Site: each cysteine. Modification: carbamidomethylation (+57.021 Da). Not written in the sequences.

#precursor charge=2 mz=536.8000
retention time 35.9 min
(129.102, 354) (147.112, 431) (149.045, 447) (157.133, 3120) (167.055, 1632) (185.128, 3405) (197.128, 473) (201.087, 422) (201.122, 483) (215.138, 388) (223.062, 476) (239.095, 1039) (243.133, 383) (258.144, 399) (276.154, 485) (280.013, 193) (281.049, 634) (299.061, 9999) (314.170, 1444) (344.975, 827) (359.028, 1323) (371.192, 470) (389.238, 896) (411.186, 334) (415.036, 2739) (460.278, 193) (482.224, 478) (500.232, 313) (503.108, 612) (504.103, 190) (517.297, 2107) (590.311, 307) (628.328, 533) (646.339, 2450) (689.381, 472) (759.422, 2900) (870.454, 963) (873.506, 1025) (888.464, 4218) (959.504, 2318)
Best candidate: LAELEGALQ[+0.9840]K
Assignment confidence: secure
Mods: deamidation on Q9 | Elemental formula: C47H81N11O17 | Monoisotopic mass: 1071.5812 Da | Backbone bonds with an ion: 9 of 9
Fragment assignments: 147.112 -> y1, 276.154 -> y2, 389.238 -> y3, 460.278 -> y4, 517.297 -> y5, 646.339 -> y6, 759.422 -> y7, 888.464 -> y8, 959.504 -> y9, 185.128 -> b2, 314.170 -> b3, 129.102 -> y1-18, 258.144 -> y2-18, 628.328 -> y6-18, 870.454 -> y8-18, 157.133 -> a2, 201.087 -> int. AE, 215.138 -> int. EL-28, 243.133 -> int. EL, 371.192 -> int. LEGA

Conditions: The sample originates from Homo sapiens. The protein sample was treated with trypsin for digestion. For these spectra the fragmentation method was HCD.